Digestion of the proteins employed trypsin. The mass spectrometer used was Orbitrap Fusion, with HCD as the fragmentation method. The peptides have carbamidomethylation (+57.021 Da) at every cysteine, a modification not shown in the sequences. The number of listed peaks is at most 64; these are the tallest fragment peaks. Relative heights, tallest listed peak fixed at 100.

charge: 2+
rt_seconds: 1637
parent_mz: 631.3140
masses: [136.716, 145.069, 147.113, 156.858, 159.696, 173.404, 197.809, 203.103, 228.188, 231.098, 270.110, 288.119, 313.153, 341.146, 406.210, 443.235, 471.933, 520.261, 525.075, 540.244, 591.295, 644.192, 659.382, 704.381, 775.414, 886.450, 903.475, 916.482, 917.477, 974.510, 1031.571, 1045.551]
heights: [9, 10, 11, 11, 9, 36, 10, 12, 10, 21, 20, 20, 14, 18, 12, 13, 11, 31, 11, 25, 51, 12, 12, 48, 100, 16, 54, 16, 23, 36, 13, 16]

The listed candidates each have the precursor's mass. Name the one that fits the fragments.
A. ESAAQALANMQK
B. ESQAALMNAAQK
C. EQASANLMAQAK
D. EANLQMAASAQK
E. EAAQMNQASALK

A, namely ESAAQALANMQK. b and y ion matches: 10 for A, 4 for B, 2 for C, 1 for D and 1 for E.

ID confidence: confident
What each peak is:
y(1): 147.113
b(3)-H2O: 270.110
b(3): 288.119
b(4)-H2O: 341.146
y(3): 406.210
y(4): 520.261
b(6)-H2O: 540.244
y(5): 591.295
y(6): 704.381
y(7): 775.414
y(8)-NH3: 886.450
y(8): 903.475
y(9): 974.510
y(10): 1045.551